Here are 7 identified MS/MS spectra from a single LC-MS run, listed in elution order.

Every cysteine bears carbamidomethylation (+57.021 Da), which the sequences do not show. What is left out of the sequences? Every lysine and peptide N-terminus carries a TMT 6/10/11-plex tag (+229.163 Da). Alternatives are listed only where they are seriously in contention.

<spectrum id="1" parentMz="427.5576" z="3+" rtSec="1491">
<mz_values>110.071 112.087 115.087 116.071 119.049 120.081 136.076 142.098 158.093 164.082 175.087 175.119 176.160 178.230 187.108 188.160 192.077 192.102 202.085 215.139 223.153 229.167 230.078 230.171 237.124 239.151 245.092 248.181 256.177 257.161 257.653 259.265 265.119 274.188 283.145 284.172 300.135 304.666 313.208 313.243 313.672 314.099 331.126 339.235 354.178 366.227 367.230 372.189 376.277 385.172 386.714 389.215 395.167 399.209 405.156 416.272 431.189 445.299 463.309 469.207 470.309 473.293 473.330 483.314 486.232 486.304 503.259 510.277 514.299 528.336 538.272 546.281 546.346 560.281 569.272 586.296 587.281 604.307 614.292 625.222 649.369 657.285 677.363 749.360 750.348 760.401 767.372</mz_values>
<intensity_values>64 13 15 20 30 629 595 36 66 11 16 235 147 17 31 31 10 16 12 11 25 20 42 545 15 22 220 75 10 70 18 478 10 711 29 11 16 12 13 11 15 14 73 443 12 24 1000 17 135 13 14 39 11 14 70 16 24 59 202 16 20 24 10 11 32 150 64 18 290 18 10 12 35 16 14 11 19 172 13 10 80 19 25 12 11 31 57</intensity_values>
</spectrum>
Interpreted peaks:
ion	m/z
y1	175.119
y2	274.188
y3	389.215
y4	503.259
y5	604.307
y6	767.372
b1	367.230
b2	514.299
b2^2+	257.653
b3	677.363
y1-NH3	158.093
y2-H2O	256.177
y2-NH3	257.161
y3-NH3	372.189
y4-NH3	486.232
y5-H2O	586.296
y5-NH3	587.281
y6-H2O	749.360
y6-NH3	750.348
b4-H2O	760.401
a1	339.235
a2	486.304
a3	649.369
int. ND	230.078
int. YT-CO	237.124
int. YT	265.119
int. TND	331.126
imm. H	110.071
imm. R-NH3	112.087
imm. F	120.081
imm. Y	136.076
tag ion	230.171
Candidates, best first:
1) HFYTNDVR (near certain, 99%)
Molecular formula: C55[13C]4H86N15[15N]O16
Intensity explained: 72%
Protein match: Phenylalanine--tRNA ligase alpha subunit (pheS, P17921)

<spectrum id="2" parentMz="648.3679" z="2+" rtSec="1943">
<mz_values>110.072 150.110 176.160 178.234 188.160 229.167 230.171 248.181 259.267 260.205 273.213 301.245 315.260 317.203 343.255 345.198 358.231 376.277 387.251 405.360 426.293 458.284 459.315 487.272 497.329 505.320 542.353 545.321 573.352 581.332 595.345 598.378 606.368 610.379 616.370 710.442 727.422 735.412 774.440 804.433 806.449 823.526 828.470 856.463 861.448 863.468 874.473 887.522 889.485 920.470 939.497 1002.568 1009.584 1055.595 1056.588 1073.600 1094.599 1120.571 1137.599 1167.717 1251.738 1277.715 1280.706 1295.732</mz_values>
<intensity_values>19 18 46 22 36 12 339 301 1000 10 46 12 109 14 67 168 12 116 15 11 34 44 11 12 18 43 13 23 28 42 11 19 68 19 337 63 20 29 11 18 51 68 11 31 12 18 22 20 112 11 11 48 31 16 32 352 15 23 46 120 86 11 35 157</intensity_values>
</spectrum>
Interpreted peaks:
ion	m/z
y1	376.277
y2	505.320
y3	606.368
y4	735.412
y5	806.449
b1	343.255
b6	920.470
y6-CH4SO	889.485
b2-CH4SO	426.293
b3-CH4SO	497.329
b5-CH4SO	727.422
b6-CH4SO	856.463
a1	315.260
precursor-CH4SO^2+	616.370
precursor	1295.732
tag ion	230.171
Candidates, best first:
1) LM[Oxidation]AETEK (very likely, 90%)
Molecular formula: C50[13C]8H100N10[15N]2O18S
Intensity explained: 34%
Protein match: DNA topoisomerase 4 subunit A (parC, Q45066)

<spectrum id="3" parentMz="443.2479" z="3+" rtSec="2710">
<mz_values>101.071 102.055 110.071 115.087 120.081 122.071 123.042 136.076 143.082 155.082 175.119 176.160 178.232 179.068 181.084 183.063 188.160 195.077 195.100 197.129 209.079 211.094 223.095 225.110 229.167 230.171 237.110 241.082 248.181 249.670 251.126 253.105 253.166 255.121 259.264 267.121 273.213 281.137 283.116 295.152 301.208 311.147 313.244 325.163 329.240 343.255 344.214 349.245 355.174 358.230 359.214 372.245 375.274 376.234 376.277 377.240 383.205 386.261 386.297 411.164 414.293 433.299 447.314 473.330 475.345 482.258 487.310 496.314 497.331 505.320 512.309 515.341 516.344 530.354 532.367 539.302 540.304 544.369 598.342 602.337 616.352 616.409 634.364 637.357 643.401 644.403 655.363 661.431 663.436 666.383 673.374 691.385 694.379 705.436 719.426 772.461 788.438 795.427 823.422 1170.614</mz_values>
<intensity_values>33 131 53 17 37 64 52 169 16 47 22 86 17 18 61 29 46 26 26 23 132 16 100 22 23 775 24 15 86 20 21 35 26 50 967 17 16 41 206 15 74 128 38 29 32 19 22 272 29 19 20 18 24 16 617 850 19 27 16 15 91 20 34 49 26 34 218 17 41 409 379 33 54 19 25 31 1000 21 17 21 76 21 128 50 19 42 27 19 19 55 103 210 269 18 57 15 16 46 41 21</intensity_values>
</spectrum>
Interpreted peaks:
ion	m/z
y1	376.277
y2	505.320
y2^2+	253.166
y3	634.364
y4	691.385
y5	788.438
b1	377.240
b2	540.304
b3	637.357
b4	694.379
b5	823.422
y2-H2O	487.310
y3-H2O	616.352
y4-H2O	673.374
a1	349.245
a2	512.309
a4	666.383
a5	795.427
int. PG	155.082
imm. E	102.055
imm. F	120.081
imm. Y	136.076
tag ion	230.171
Candidates, best first:
1) FYPGEEK (near certain, 99%)
Molecular formula: C57[13C]8H96N10[15N]2O17
Intensity explained: 61%
Protein match: Phosphoglycerate kinase (pgk, P40924)

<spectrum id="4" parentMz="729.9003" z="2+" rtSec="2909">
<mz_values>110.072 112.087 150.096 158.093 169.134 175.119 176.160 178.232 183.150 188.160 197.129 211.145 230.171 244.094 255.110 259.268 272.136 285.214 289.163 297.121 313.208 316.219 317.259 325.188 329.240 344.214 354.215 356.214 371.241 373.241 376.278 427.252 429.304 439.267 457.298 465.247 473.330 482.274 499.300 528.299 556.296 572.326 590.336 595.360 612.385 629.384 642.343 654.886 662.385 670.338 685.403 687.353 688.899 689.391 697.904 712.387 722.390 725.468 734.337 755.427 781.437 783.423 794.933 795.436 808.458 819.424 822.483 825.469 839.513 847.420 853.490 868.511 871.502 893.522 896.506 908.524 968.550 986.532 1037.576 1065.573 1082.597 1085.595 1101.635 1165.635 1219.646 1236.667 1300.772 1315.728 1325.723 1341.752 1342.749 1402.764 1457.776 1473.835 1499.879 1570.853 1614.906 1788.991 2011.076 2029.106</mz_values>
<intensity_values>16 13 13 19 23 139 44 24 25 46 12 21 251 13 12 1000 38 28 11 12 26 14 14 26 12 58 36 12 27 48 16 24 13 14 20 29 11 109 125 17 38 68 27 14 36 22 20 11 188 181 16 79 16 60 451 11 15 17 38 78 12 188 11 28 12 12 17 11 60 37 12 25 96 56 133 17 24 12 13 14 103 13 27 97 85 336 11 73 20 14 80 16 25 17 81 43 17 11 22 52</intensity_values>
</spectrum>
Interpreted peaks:
ion	m/z
y1	175.119
y2	289.163
y4	499.300
y5	612.385
y6	725.468
y7	839.513
y8	968.550
y9	1082.597
b4	734.337
b5	847.420
y1-NH3	158.093
y2-NH3	272.136
y4-NH3	482.274
y5-NH3	595.360
y7-NH3	822.483
y9-NH3	1065.573
b2-CH4SO	427.252
b3-CH4SO	556.296
b4-CH4SO	670.338
b5-CH4SO	783.423
b6-CH4SO	896.506
a5	819.424
precursor-CH4SO^2+	697.904
imm. R-NH3	112.087
tag ion	230.171
Candidates, best first:
1) M[Oxidation]NENIIPLNR (very likely, 90%)
Molecular formula: C59[13C]4H108N17[15N]O19S
Intensity explained: 37%
Protein match: Uncharacterized protein YurS (yurS, O32160)
Probably mixed in: NLDDGKVDSVSVQPVR (3+), giving y3 371.241, b2 457.298, b3 572.326, y6 685.403, b4 687.353, y8 871.502, y9 986.532, y10 1085.595, b6 1101.635, b8 1315.728, b9 1402.764, y12 1499.879, y13 1614.906

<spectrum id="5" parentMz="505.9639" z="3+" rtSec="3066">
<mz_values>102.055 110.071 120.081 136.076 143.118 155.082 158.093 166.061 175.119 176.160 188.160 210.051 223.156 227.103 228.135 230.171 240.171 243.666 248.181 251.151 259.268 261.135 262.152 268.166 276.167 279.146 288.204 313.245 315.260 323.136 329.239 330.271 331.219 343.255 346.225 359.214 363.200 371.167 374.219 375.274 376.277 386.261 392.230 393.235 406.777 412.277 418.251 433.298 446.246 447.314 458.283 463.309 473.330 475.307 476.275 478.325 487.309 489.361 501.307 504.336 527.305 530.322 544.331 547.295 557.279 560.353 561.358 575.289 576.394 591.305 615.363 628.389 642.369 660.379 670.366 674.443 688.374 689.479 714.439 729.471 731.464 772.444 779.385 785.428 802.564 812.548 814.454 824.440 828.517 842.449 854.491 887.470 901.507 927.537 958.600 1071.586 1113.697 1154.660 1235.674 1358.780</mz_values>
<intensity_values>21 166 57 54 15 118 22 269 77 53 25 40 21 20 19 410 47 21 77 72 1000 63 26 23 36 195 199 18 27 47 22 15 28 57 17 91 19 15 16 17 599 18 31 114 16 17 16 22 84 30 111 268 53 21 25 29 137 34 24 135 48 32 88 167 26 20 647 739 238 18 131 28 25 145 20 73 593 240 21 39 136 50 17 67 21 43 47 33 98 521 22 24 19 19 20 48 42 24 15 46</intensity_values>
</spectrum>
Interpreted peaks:
ion	m/z
y1	376.277
y2	504.336
y3	561.358
y4	674.443
y5	731.464
y6	828.517
b1	359.214
b2	446.246
b3	575.289
b4	688.374
b5	785.428
b6	842.449
y2-NH3	487.309
y3-NH3	544.331
y5-NH3	714.439
b3-H2O	557.279
b4-H2O	670.366
b6-H2O	824.440
a1	331.219
a2	418.251
a3	547.295
a4	660.379
a6	814.454
int. PG	155.082
int. GIG	228.135
int. LPG	268.166
imm. E	102.055
tag ion	230.171
Candidates, best first:
1) ESELPGIGQK (near certain, 99%)
Molecular formula: C61[13C]8H116N14[15N]2O21
Intensity explained: 51%
Protein match: Uncharacterized protein YrvC (yrvC, O32046)

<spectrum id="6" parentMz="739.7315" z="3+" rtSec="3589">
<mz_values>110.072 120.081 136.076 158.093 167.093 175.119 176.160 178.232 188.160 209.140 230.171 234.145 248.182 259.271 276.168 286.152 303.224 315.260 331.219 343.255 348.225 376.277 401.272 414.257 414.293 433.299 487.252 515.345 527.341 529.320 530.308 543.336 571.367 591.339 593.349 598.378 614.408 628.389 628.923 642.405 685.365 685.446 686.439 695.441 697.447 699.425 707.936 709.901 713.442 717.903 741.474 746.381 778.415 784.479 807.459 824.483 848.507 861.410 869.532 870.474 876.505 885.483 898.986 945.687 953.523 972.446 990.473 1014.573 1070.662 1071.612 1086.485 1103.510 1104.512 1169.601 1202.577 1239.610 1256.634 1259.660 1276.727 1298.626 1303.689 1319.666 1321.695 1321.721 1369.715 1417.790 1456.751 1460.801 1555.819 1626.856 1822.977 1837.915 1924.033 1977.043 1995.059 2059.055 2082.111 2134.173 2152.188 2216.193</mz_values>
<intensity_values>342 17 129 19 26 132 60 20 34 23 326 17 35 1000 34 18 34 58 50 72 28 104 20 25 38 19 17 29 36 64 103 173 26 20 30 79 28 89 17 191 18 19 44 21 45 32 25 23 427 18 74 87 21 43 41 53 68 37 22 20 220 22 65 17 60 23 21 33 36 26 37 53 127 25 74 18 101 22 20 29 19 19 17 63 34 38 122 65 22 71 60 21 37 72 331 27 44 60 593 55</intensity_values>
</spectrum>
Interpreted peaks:
ion	m/z
y1	175.119
y3	695.441
y3^2+	348.225
y4	824.483
y5	953.523
y7	1169.601
y8	1256.634
y9	1369.715
y9^2+	685.365
y10	1456.751
y11	1555.819
y11^2+	778.415
y12	1626.856
y13^2+	870.474
b1	331.219
b3	591.339
y1-NH3	158.093
y4-NH3	807.459
y8-NH3	1239.610
y14-CH4SO	1822.977
b2-CH4SO	414.257
b3-CH4SO	527.341
b4-CH4SO	598.378
b5-CH4SO	697.447
b6-CH4SO	784.479
a1	303.224
imm. Y	136.076
tag ion	230.171
Candidates, best first:
1) TM[Oxidation]LAVSLSSEEEYKR (very likely, 90%)
Molecular formula: C90[13C]8H163N21[15N]2O32S
Intensity explained: 22%
Protein match: Ornithine aminotransferase (rocD, P38021)
Probably mixed in: IAEVAYHVNQDTDNIGAR (3+), giving b2 414.293, y5 530.308, b3 543.336, b4 642.405, b5 713.442, y7 746.381, y8 861.410, b6 876.505, y10 1103.510, y11 1202.577

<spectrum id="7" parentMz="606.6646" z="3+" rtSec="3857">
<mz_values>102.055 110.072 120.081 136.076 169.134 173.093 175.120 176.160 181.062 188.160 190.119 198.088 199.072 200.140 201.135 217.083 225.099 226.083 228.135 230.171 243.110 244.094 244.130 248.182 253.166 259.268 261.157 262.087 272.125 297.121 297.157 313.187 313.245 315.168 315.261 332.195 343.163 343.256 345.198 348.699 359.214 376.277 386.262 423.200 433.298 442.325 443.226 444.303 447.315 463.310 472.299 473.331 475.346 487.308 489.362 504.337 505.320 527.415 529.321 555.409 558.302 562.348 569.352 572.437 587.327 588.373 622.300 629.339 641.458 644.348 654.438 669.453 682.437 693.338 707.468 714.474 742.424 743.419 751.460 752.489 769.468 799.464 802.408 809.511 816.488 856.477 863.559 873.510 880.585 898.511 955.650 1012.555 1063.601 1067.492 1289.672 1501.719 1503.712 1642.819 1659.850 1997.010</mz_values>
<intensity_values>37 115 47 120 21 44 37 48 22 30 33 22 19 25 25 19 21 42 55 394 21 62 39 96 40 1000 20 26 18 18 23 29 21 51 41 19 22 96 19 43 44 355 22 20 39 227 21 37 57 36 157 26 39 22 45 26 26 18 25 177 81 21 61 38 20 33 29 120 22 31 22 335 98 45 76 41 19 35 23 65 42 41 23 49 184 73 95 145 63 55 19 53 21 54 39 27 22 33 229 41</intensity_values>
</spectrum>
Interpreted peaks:
ion	m/z
y1	175.120
y5	622.300
y6	693.338
b1	359.214
b2	472.299
b3	569.352
b4	682.437
b5	769.468
b6	898.511
b7	1012.555
y5-CH4SO	558.302
y6-CH4SO	629.339
y7-CH4SO	742.424
b5-H2O	751.460
a2	444.303
a4	654.438
imm. E	102.055
tag ion	230.171
Candidates, best first:
1) ELPISENLASVNM[Oxidation]R (very likely, 90%)
Molecular formula: C74[13C]4H133N20[15N]O26S
Intensity explained: 20%
Protein match: Oxalate decarboxylase OxdC (oxdC, O34714)

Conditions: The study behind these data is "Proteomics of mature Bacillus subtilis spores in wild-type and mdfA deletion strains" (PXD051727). The sample was obtained from Bacillus subtilis PY79. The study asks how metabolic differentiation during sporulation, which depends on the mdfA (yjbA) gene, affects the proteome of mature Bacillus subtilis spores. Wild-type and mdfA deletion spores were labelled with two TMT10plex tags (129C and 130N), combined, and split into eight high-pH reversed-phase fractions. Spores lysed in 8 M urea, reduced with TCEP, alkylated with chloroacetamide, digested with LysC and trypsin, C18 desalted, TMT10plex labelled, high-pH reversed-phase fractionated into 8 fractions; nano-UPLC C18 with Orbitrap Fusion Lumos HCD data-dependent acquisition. Conditions of this sample: strain: PY79; material: mature spores; extract: high pH reversed-phase peptide fraction; fraction: 3. Proteins were digested with trypsin.